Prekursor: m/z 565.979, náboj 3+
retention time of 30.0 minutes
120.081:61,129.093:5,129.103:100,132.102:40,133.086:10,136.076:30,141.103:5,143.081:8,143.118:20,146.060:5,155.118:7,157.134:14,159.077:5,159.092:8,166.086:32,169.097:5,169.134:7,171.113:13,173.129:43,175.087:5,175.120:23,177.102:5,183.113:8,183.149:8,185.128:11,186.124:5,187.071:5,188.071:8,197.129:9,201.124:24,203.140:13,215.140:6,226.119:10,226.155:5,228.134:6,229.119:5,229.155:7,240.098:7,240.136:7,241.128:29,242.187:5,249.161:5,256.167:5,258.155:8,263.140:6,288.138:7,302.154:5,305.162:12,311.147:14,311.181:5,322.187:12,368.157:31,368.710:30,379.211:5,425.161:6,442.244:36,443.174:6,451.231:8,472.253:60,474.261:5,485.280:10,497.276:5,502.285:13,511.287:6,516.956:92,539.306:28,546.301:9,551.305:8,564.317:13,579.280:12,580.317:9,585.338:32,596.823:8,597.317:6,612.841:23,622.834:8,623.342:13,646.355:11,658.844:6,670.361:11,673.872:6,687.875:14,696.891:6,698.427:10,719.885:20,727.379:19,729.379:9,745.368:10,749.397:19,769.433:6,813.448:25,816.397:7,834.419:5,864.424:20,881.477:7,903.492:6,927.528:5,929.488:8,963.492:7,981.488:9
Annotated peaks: 166.086 [y1], 322.187 [y2], 451.231 [y3], 226.119 [y3(2+)], 564.317 [y4], 727.379 [y5], 442.244 [y6(2+)], 612.841 [y9(2+)], 670.361 [y10(2+)], 719.885 [y11(2+)], 258.155 [b2], 472.253 [b4], 585.338 [b5], 698.427 [b6], 813.448 [b7], 485.280 [b8(2+)], 687.875 [b11(2+)], 305.162 [y2-NH3], 546.301 [y4-H2O], 981.488 [y7-NH3], 241.128 [b2-NH3], 120.081 [immonium F], 136.076 [immonium Y]
Candidate sequences:
- TRVDILDRYIERF: 0.99
Chemical formula: C76H122N22O22
Calculated mass: 1694.9104 Da
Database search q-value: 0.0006
From protein: CBS domain-containing protein (NITMOv2_1283, A0A0K2G9R5)
Position in protein: 38-50
Taxon: Nitrospira moscoviensis
Neutral mass: 1694.915 Da
Order not fixed by the main ion series: T1-R2

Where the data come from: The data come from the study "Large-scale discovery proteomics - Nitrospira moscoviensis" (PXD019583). The sample analysed here came from Nitrospira moscoviensis. Sample conditions: strain: M-1; genome: NZ_CP011801.1; material: cells; medium: NOB mineral salts medium with nitrite; setting: membrane bioreactor, steady state; extract: membrane protein fraction (DDM solubilised). Digestion was done with chymotrypsin. The experiment used Q Exactive as its mass spectrometer.